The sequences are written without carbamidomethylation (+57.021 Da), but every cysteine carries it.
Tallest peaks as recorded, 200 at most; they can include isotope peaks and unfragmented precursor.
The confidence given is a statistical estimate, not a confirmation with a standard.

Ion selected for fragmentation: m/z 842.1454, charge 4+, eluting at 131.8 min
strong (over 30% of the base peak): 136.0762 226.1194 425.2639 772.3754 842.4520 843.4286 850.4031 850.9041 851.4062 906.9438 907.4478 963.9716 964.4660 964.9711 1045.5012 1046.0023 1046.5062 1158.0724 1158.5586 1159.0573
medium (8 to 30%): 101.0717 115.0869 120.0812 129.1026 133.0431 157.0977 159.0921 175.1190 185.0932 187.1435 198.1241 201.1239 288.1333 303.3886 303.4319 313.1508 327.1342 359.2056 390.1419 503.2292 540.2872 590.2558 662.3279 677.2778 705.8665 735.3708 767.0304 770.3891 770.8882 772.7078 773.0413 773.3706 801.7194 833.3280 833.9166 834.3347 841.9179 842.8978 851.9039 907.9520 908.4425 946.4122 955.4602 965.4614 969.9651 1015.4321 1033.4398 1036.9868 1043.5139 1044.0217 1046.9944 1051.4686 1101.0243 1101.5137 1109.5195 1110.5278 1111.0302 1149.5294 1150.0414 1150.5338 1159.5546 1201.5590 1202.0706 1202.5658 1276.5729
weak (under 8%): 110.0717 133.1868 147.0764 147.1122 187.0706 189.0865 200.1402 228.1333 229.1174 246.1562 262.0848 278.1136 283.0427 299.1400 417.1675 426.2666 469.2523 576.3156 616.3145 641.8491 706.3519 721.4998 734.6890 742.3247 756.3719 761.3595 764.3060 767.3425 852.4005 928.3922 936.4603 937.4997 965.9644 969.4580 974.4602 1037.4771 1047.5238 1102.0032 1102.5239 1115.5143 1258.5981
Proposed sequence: WTCTQSSISPQYNICEQMVQIRDDHIR (confident, 99%)
Molecular formula: C141H221N43O47S3 | Monoisotopic mass: 3364.5387 Da | Share of listed intensity explained: 62% | Protein: Cytoplasmic FMR1-interacting protein 2 (CYFIP2, Q96F07) | Location: 332-358 | Neutral mass: 3364.552 Da | Order not shown by the fragments: W1-T2, C3-Q5, S7-I8, V19-D23, H25-I26
Fragment assignments: y13 2+ (850.4031); y13 2+ isotope (850.9041); y15 2+ isotope (964.4660); y16 2+ (1045.5012); PQ internal (226.1194); y16 2+ isotope (1046.0023); y16 2+ 2nd isotope (1046.5062); y13 2+ 2nd isotope (851.4062); y15 2+ (963.9716); y15 2+ 2nd isotope (964.9711); y18 2+ (1158.0724); y3 (425.2639); y18 3+ (772.3754); immonium Y (136.0762); y14 2+ isotope (907.4478); y14 2+ (906.9438); y18 3+ isotope (772.7078); immonium Q (101.0717); immonium W (159.0921); y18 3+ 2nd isotope (773.0413); y13 2+ 3rd isotope (851.9039); y19 2+ (1201.5590); y1 (175.1190); b7-H2O (833.3280); y4 (540.2872); y14 2+ 2nd isotope (907.9520); b9-H2O (1033.4398); y19 2+ 2nd isotope (1202.5658); y12 2+ (770.3891); y19 2+ isotope (1202.0706); y12 2+ isotope (770.8882); y11 2+ (705.8665); SP-CO internal (157.0977); y18 3+ 3rd isotope (773.3706); b11 (1276.5729); y16-NH3 2+ (1036.9868); b8-H2O (946.4122); PQ-CO internal (198.1241); b5 (677.2778); b9 (1051.4686); b7-H2O isotope (834.3347); PQYN internal (503.2292); immonium C(cam) (133.0431); y18-NH3 2+ (1149.5294); b2 (288.1333); y17-NH3 2+ (1101.0243); SPQ internal (313.1508); y15-NH3 2+ (955.4602); y17 2+ (1109.5195); SI internal (201.1239); CTQ internal (390.1419); SP internal (185.0932); NI internal (228.1333); PQYNI internal (616.3145); b6 (764.3060); y9 2+ (576.3156); YN internal (278.1136); immonium H (110.0717); y3 isotope (426.2666); y10 2+ (641.8491); NI-CO internal (200.1402); TC internal (262.0848)

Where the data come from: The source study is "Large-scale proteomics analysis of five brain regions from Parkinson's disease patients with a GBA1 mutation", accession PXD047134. Sample source (organism): Homo sapiens. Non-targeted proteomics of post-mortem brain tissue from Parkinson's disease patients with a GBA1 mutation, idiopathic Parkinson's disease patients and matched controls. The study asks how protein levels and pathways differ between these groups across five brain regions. The digestion used trypsin. The spectra come from Q Exactive HF, and fragmentation was by HCD.